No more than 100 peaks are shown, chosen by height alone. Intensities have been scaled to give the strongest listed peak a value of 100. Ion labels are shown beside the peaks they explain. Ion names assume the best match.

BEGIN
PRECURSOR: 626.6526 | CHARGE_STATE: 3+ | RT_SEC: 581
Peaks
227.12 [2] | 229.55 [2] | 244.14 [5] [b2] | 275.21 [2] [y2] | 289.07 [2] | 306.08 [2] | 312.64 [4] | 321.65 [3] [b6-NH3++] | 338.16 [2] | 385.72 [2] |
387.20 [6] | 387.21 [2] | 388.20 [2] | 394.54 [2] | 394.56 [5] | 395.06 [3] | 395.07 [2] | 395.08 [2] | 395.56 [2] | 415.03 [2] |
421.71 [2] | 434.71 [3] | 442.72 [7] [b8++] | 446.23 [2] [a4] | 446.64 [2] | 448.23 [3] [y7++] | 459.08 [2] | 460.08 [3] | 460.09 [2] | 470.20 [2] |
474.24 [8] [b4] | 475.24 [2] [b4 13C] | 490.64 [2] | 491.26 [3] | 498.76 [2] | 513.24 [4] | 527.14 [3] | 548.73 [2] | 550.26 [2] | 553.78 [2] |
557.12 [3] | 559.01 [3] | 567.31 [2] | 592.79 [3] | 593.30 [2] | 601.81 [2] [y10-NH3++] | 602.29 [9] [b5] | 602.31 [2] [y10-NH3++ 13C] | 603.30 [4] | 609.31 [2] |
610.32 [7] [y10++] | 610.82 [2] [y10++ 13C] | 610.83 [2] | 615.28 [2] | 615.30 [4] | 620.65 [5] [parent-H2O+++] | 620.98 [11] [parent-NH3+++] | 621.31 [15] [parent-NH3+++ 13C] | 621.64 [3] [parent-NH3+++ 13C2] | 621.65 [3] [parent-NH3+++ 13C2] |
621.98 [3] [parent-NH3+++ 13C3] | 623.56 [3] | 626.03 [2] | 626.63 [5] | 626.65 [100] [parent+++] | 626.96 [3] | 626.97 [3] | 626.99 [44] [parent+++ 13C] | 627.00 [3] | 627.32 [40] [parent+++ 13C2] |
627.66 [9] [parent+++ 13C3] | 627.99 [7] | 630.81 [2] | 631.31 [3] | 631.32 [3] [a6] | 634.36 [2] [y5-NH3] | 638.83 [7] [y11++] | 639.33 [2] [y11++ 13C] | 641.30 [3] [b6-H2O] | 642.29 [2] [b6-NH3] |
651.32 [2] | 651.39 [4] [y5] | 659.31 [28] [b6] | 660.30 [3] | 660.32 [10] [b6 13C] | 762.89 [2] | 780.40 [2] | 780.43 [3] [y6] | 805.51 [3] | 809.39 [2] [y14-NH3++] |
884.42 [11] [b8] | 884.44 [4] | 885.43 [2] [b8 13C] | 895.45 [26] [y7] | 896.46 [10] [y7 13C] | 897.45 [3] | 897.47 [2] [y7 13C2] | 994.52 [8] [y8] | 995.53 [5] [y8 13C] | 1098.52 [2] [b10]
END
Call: SRTEQGPQVDETQFKK (confidence 99%)
Calculated monoisotopic mass: 1876.9279 Da | Error: +4.3 ppm | Explained intensity: 73% | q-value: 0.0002 | From protein: Aldehyde dehydrogenase, mitochondrial (Aldh2, P47738) | Location: 356-371

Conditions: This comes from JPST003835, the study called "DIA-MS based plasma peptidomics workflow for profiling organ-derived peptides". Sample origin: Mus musculus. The sample: material: liver; extract: endogenous peptide extract. No protease was added before measurement. Acquisition instrument: timsTOF HT.